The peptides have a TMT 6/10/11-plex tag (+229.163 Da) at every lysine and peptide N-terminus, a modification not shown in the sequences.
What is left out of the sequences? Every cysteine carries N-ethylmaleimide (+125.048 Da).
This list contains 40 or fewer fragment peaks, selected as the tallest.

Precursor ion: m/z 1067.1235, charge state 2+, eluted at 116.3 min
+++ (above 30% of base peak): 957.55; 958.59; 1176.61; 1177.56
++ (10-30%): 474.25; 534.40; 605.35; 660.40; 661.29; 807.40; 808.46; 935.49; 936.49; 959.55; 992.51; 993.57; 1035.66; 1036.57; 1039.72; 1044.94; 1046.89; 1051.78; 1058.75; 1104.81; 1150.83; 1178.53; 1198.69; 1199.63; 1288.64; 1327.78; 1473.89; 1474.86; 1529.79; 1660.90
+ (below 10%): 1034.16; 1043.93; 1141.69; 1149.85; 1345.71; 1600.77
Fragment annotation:
474.25: b2+
534.40: y3+
605.35: y4+
660.40: b3+
807.40: b4+
935.49: b5+
957.55: y8+
992.51: b6+
993.57: b6+ isotope
1141.69: y10+
1176.61: b8+
1198.69: y11+
1199.63: y11+ isotope
1473.89: y13+
Likeliest peptide: MLWFQGAIPAAIASAK
ID confidence: 0.99
Close rivals: -
Mods: only the fixed ones
Molecular formula: C95[13C]8H163N21[15N]2O23S
Monoisotopic mass: 2132.2222 Da
Bonds covered: 8 of 15
Protein's organism: Mus musculus
Observed mass: 2132.232 Da
Residues the ladder does not order: M1-L2, A7-I8, P9-I12, S14-K16

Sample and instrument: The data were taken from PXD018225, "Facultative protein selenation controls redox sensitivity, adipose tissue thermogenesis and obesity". Taxonomy: Mus musculus. Digestion enzyme: trypsin. Acquisition details: instrument LTQ Orbitrap Velos, fragmentation CID. Low-resolution MS/MS; allow 0.5 m/z on fragment masses.